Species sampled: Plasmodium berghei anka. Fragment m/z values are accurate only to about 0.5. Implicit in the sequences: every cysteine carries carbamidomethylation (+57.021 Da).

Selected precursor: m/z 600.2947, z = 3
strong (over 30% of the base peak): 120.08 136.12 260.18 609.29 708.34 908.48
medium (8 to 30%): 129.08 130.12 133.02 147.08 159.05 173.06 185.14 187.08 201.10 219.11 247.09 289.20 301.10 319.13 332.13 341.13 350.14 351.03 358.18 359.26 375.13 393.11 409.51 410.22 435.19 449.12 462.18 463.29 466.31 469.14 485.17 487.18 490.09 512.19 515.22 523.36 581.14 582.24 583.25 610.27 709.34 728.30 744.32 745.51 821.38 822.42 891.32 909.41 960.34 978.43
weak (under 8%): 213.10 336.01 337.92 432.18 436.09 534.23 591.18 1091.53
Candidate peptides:
  CKEYYFSLVFSDLK [99%]
Elemental formula: C85H123N17O24S
Monoisotopic mass: 1797.8648 Da
Mass error: -1.4 ppm
Bonds covered: 11 of 13
Neutral mass: 1797.862 Da
Order taken from the database: C1-K2, E3-Y4
Interpreted peaks:
y1 147.08
y2 260.18
y3 375.13
y4 462.18
y5 609.29
y6 708.34
y7 821.38
y8 908.48
b2 289.20
b4 581.14
b5 744.32
b6 891.32
b7 978.43
b8 1091.53
y1-H2O 129.08
y3-NH3 358.18
y5-H2O 591.18
b7-H2O 960.34
a1 133.02
imm F 120.08
imm Y 136.12
y5 13C 610.27
y6 13C 709.34
b5 13C 745.51
y7 13C 822.42
y8 13C 909.41